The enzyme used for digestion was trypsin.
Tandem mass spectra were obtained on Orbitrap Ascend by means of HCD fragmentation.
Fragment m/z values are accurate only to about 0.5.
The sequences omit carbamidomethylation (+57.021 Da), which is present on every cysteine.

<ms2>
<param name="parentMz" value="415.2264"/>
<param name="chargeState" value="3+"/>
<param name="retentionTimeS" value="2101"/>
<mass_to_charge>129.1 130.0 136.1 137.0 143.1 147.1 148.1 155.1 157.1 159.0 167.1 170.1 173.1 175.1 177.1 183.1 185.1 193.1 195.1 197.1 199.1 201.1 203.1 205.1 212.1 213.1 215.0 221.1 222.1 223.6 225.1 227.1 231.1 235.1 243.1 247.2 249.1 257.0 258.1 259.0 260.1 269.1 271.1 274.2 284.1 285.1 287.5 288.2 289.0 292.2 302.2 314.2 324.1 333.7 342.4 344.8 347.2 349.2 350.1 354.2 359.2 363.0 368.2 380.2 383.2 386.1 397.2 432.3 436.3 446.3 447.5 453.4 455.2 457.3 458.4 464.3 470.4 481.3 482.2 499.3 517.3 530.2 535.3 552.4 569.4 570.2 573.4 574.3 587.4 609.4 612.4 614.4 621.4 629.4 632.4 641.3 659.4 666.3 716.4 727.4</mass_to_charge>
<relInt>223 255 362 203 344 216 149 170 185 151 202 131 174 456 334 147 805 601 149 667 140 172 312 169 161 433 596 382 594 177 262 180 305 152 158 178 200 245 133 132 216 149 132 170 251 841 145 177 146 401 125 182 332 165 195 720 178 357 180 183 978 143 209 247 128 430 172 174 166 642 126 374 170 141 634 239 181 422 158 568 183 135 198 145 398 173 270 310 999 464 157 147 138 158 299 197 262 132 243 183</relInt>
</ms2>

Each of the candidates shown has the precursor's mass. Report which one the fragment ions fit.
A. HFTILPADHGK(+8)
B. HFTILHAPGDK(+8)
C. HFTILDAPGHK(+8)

C; HFTILDAPGHK(+8). Compare the matched b and y ions: 12 for A, 9 for B and 16 for C.

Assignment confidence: 0.99
Peak labels:
b2++	143.1
y1	155.1
y2-H2O	274.2
b2	285.1
y2	292.2
y3	349.2
b3	386.1
y4	446.3
y4 isotope	447.5
b4-H2O	481.3
b4-H2O isotope	482.2
b4	499.3
y5	517.3
b5	612.4
y6	632.4
b6	727.4